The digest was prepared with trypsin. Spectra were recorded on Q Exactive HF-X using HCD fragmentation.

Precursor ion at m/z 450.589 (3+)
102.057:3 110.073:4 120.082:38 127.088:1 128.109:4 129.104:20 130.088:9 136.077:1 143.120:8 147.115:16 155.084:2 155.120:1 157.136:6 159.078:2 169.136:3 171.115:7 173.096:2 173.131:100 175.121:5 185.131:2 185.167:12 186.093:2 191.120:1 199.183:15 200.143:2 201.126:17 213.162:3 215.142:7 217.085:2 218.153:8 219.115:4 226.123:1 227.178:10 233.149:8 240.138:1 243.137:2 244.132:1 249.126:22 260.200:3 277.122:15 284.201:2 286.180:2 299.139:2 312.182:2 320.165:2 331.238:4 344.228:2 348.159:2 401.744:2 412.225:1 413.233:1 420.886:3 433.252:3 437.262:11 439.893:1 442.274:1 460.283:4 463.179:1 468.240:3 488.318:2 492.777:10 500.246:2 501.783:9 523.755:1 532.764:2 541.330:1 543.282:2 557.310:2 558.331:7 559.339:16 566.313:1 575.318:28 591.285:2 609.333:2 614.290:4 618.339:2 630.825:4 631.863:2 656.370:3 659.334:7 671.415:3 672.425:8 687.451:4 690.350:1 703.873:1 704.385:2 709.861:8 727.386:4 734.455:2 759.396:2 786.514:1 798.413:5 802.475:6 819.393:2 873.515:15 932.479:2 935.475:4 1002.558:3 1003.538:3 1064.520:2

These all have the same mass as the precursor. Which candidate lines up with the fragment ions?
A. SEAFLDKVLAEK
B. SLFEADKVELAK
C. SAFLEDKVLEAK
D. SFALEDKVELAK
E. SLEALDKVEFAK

Final answer: B, SLFEADKVELAK. Count of matched b and y ions: 10 for A, 15 for B, 11 for C, 10 for D and 5 for E.

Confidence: very high
Fragment annotation: 173.131 [a(2)]; 120.082 [immonium F]; 575.318 [y(10)^2]; 249.126 [internal FE-CO]; 129.104 [y(1)-H2O]; 201.126 [b(2)]; 147.115 [y(1)]; 873.515 [y(8)]; 277.122 [internal FE]; 437.262 [y(8)^2]; 492.777 [y(9)-H2O^2]; 501.783 [y(9)^2]; 130.088 [y(1)-NH3]; 218.153 [y(2)]; 215.142 [internal EL-CO]; 157.136 [internal LA-CO]; 802.475 [y(7)]; 331.238 [y(3)]; 687.451 [y(6)]; 460.283 [y(4)]; 1002.558 [y(9)]; 102.057 [immonium E]; 185.131 [internal LA]; 344.228 [y(6)^2]; 401.744 [y(7)^2]; 631.863 [y(11)^2]; 200.143 [y(2)-H2O]; 348.159 [internal FEA]; 243.137 [internal EL]; 244.132 [internal DK]; 442.274 [y(4)-H2O]; 566.313 [y(10)-H2O^2]